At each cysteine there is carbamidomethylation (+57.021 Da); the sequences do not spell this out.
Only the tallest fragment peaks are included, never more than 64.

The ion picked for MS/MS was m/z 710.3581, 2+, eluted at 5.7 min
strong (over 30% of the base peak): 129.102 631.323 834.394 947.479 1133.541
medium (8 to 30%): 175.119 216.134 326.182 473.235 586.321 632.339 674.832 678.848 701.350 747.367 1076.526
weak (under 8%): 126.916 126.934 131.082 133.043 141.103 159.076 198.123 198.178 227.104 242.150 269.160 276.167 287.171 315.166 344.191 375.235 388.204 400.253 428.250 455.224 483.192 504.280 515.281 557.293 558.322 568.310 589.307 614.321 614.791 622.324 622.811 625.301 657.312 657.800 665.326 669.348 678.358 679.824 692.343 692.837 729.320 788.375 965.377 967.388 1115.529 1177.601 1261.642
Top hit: ASKGEISDQEVTR
Chance of being right: 0.99
Mods: none
Monoisotopic mass: 1418.7001 Da
Precursor error: +1.1 ppm
Matched intensity: 75%
Bond coverage: 12 of 12
Neutral mass: 1418.702 Da
Ions assigned: 131.08 [a2] | 159.08 [b2] | 175.12 [y1] | 198.12 [int(SK-H2O)] | 216.13 [int(SK)] | 269.16 [b3-H2O] | 276.17 [y2] | 287.17 [b3] | 315.17 [int(KGE)] | 326.18 [b4-H2O] | 344.19 [b4] | 375.24 [y3] | 428.25 [int(KGEI)] | 455.22 [b5-H2O] | 473.24 [b5] | 504.28 [y4] | 558.32 [a6] | 568.31 [b6-H2O] | 586.32 [b6] | 614.32 [y5-H2O] | 614.79 [b12-NH3(2+)] | 622.32 [y11-H2O(2+)] | 622.81 [y11-NH3(2+)] | 631.32 [y11(2+)] | 632.34 [y5] | 674.83 [y12(2+)] | 701.35 [precursor-H2O(2+)] | 747.37 [y6] | 788.38 [b8] | 834.39 [y7] | 947.48 [y8] | 1076.53 [y9] | 1115.53 [y10-H2O] | 1133.54 [y10] | 1261.64 [y11]

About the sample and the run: Cleavage enzyme: trypsin. The method of fragmentation was HCD.